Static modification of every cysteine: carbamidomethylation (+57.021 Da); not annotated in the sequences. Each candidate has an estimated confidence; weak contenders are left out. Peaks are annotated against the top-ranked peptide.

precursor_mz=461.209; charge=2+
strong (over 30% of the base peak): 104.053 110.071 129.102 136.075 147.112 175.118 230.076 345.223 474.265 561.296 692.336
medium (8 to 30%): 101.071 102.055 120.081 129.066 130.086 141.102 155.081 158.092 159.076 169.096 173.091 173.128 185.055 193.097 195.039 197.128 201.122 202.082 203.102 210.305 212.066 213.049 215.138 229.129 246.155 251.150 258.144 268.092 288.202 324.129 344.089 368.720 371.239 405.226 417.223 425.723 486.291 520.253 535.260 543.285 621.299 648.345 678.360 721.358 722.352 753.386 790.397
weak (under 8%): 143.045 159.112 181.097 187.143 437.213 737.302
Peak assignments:
y1 +R 175.118
y2 +A 246.155
y3 +V 345.223
y4 +E 474.265
y5 +S 561.296
y6 +M 692.336
b2 +DN 230.076
y1-NH3 158.092
y2-NH3 229.129
y5-H2O 543.285
b2-H2O 212.066
b2-NH3 213.049
b3-NH3 344.089
a2 202.082
imm E 102.055
imm M 104.053
Match: DNMSEVAR
Estimated probability: 0.99
Other possibilities: -
Modifications: none
Chemical formula: C35H60N12O15S
Calculated mass: 920.4022 Da
Share of listed intensity explained: 42%
Cleavages seen: 6 of 7
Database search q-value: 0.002
Precursor neutral mass: 920.403 Da
Residues whose order the peaks leave open: D1-N2

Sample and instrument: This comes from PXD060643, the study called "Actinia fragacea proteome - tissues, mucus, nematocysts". Sample origin: Actinia fragacea. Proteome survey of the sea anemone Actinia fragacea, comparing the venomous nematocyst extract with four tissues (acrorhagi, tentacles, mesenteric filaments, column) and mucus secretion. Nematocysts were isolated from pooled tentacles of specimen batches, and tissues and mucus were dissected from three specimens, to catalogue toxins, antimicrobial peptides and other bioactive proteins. Recorded for this sample: extract: SDT buffer protein extract, trypsin digest. Enzyme: trypsin. Note that the instrument was Q Exactive HF.